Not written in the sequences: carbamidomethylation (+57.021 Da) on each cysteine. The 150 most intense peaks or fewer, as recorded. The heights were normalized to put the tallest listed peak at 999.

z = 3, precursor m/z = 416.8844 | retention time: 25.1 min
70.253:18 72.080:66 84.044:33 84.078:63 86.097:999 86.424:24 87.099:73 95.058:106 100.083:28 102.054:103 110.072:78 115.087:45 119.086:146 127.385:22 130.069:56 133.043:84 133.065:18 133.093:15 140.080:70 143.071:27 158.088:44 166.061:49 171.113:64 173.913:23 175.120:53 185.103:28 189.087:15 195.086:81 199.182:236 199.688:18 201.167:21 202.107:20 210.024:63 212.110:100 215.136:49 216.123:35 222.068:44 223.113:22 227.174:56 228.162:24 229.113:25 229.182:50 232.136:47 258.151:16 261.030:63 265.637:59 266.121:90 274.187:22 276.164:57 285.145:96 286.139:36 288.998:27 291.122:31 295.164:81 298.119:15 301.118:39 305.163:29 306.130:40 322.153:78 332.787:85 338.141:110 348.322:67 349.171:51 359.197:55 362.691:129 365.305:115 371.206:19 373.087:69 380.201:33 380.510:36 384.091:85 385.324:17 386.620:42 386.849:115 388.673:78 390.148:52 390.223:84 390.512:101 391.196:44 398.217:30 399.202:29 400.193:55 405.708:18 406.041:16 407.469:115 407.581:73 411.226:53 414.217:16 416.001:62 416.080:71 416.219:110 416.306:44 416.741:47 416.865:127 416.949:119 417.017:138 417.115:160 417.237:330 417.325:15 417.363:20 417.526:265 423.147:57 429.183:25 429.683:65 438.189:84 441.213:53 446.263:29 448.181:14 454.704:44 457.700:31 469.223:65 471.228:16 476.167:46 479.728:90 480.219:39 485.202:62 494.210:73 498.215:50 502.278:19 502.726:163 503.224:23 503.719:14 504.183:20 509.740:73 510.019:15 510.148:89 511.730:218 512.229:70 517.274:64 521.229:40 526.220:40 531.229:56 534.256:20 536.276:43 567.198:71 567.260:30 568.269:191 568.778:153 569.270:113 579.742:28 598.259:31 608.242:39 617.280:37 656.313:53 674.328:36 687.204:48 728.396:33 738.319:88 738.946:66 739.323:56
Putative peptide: ILFHGNSGTM[+15.9949]R (confidence 0.90)
Modified residues: oxidation on M10; Formula: C53H85N17O16S; Matched intensity: 27%; Precursor neutral mass: 1247.631 Da; Stretches of unproven order: G5-N6, G8-T9
Identified fragments:
  175.120 y1+ +R
  322.153 y2+ +M[+15.9949]
  480.219 y4+ +GT
  567.260 y5+ +S
  738.319 y7+ +GN
  438.189 y8++ +H
  511.730 y9++ +F
  568.269 y10++ +L
  227.174 b2+ +IL
  429.183 y8-H2O++
  429.683 y8-NH3++
  479.728 y9-CH4SO++
  502.726 y9-H2O++
  199.182 a2+
  398.217 int LFH
  86.097 L/I immonium
  110.072 H immonium
  87.099 L/I immonium M+1
  503.224 y9-H2O++ M+1
  512.229 y9++ M+1
  739.323 y7+ M+1

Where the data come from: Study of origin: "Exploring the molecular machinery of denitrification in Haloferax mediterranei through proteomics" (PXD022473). Sample from Haloferax mediterranei ATCC 33500. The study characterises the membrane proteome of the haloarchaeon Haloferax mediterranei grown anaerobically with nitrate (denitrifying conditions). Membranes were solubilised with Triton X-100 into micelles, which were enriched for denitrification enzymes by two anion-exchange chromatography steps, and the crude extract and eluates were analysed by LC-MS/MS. The sample: strain: R-4 (ATCC 33500); material: membrane fraction (detergent micelles); genotype: wild type; treatment: anaerobic with 50 mM nitrate (denitrifying); time: 6 days anaerobic incubation; medium: 20% salt water with 0.5% yeast extract; extract: Triton X-100 solubilised membrane proteins; method: reversed-phase peptide LC, positive ESI QTOF, Auto MS/MS. Proteolysis: trypsin. The fragments were produced by CID.